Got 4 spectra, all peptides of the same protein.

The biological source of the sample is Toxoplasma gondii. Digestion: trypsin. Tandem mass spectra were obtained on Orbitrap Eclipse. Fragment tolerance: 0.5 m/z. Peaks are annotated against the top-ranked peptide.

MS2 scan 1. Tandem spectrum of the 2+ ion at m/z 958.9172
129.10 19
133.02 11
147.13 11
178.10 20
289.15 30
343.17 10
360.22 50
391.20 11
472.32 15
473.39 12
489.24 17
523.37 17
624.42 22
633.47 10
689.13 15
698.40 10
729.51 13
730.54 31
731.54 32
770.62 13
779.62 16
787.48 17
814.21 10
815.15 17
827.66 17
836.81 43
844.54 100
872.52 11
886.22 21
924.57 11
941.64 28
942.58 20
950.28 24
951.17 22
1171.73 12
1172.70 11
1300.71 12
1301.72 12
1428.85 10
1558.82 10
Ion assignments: 147.13 -> y1 +K, 523.37 -> y4 +YNV, 624.42 -> y5 +T, 787.48 -> y6 +Y, 924.57 -> y7 +H, 1171.73 -> y9 +C[Carbamidomethyl]S, 1300.71 -> y10 +E, 1428.85 -> y11 +K, 815.15 -> y13++ +AE, 289.15 -> b2 +C[Carbamidomethyl]Q, 489.24 -> b4 +AE, 836.81 -> b13++, 886.22 -> b14++ +V, 129.10 -> y1-H2O, 343.17 -> b3-NH3, 472.32 -> b4-NH3, 729.51 -> b6-NH3, 133.02 -> a1, 360.22 -> b3 or y3, 779.62 -> y12++ or b12++, 950.28 -> p-H2O++, 1172.70 -> y9 isotope, 1301.72 -> y10 isotope
Proposed peptide: C[Carbamidomethyl]QAEKEC[Carbamidomethyl]SHYTYNVK
Assignment confidence: 99%

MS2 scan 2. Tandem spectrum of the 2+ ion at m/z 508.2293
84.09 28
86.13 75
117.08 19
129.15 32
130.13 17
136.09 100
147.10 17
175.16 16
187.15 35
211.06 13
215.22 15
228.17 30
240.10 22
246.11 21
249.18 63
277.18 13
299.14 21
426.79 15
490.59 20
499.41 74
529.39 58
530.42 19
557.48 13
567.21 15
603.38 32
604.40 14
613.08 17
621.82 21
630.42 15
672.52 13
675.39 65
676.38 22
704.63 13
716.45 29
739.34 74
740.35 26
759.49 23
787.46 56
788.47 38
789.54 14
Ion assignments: 175.16 -> y1 +R, 567.21 -> y5, 739.34 -> y7 +GD, 426.79 -> y8++ +L, 277.18 -> b2 +YL, 249.18 -> a2, 499.41 -> p-H2O++, 86.13 -> L/I immonium, 740.35 -> y7 isotope
Proposed peptide: YLGDM[Oxidation]TGSR
Assignment confidence: 98%

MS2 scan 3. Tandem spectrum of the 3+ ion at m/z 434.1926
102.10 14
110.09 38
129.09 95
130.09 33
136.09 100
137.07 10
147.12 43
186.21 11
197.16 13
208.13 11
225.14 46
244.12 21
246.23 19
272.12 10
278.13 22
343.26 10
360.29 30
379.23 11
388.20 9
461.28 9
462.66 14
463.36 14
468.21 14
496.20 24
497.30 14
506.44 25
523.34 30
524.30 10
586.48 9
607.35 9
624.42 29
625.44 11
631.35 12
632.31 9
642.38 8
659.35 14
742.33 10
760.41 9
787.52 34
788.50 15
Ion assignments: 147.12 -> y1 +K, 246.23 -> y2 +V, 360.29 -> y3 +N, 523.34 -> y4 +Y, 624.42 -> y5 +T, 787.52 -> y6 +Y, 506.44 -> y8++ +SH, 586.48 -> y9++ +C[Carbamidomethyl], 129.09 -> y1-H2O, 343.26 -> y3-NH3, 607.35 -> y5-NH3, 272.12 -> b2-H2O, 496.20 -> b4-H2O, 102.10 -> a1, 110.09 -> H immonium, 136.09 -> Y immonium, 524.30 -> y4 isotope, 625.44 -> y5 isotope, 788.50 -> y6 isotope
Proposed peptide: EC[Carbamidomethyl]SHYTYNVK
Assignment confidence: 99%

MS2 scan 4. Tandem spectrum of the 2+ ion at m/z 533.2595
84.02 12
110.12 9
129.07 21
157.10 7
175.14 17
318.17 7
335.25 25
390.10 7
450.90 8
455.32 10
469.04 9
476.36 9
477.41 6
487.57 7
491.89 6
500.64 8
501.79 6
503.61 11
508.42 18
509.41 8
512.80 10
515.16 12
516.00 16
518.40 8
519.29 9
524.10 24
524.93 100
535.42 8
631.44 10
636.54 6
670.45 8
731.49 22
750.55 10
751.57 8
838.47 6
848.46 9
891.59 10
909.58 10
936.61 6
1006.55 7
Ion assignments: 175.14 -> y1 +R, 335.25 -> y2 +C[Carbamidomethyl], 838.47 -> y7, 909.58 -> y8 +A, 455.32 -> y8++, 515.16 -> b5, 731.49 -> b7 +SE, 891.59 -> b8 +C[Carbamidomethyl], 157.10 -> y1-H2O, 318.17 -> y2-NH3, 129.07 -> a1
Proposed peptide: RASSLSEC[Carbamidomethyl]R
Assignment confidence: 99%

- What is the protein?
  Micronemal protein 4 (MIC4, Q9XZH7).

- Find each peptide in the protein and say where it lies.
  RASSLSECR (437-445), CQAEKECSHYTYNVK (448-462), ECSHYTYNVK (453-462), YLGDMTGSR (478-486).

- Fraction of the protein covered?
  6% of the protein: 33 of 580 residues.